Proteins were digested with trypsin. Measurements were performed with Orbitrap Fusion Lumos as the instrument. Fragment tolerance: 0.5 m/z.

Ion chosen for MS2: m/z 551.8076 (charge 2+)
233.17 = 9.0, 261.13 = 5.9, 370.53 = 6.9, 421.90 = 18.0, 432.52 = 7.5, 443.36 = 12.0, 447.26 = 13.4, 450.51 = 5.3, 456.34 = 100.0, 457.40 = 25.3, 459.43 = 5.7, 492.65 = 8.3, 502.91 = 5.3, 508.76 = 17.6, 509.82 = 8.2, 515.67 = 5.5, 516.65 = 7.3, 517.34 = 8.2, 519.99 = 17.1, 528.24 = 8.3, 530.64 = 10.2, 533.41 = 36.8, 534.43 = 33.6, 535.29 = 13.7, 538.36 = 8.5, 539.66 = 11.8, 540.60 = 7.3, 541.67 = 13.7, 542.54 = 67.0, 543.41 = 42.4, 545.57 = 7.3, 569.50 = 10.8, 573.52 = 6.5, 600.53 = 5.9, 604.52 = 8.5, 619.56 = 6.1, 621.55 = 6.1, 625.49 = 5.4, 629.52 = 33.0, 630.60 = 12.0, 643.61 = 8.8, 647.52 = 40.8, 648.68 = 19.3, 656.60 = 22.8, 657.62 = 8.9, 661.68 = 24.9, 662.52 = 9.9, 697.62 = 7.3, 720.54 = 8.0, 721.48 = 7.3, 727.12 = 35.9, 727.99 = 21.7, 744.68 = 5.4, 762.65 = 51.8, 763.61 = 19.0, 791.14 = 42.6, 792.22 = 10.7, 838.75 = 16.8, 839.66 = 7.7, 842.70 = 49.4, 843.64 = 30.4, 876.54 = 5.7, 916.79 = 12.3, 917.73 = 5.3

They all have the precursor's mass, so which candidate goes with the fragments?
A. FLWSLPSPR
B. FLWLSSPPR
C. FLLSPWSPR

A, i.e. FLWSLPSPR.

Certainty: 0.99
Peak assignments: 233.17 a2, 261.13 b2, 421.90 y7^2, 447.26 b3, 456.34 y4, 457.40 y4 iso1, 542.54 parent-H2O^2, 569.50 y5, 619.56 a5, 629.52 b5-H2O, 630.60 b5-H2O iso1, 647.52 b5, 648.68 b5 iso1, 656.60 y6, 657.62 y6 iso1, 744.68 b6, 842.70 y7, 843.64 y7 iso1